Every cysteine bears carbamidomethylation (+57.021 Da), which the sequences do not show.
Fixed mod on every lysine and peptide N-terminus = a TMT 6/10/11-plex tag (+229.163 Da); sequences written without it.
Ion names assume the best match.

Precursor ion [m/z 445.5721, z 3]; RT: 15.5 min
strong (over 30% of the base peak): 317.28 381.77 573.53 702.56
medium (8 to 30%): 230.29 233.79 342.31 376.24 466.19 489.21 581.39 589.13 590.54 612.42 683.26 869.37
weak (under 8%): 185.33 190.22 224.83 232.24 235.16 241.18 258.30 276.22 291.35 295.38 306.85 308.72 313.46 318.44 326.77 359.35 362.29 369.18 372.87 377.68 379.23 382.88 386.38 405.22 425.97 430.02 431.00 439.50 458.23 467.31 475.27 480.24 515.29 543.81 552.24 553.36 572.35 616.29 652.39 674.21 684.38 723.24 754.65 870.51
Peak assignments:
y2	232.24
y4^2+	233.79
y5^2+	291.35
y9^3+	317.28
y6^2+	326.77
b5^2+	342.31
y7^2+	362.29
y3	369.18
b2	386.38
y4	466.19
y4 13C	467.31
y5	581.39
b4	612.42
y6	652.39
b5	683.26
b5 13C	684.38
b7	869.37
b7 13C	870.51
Likeliest peptide: VGPEAADPHGR
P(correct): 99%
Modifications: only the fixed ones
Chemical formula: C54[13C]4H92N17[15N]O18
Precursor mass error: +0.2 ppm
Backbone bonds with an ion: 7 of 10
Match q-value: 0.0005
Observed mass: 1333.694 Da

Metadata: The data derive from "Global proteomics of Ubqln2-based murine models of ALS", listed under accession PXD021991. Species listed for the study: Homo sapiens and Mus musculus. Recorded for this sample: material: hippocampus; tmt channels: Ubqln2 knockout and wild type littermates mixed; method: TMT10-plex SPS-MS3, Orbitrap Fusion; fraction: 7. Digestion: trypsin. Fragmentation method: CID. MS2 resolution: low (0.5 m/z tolerance).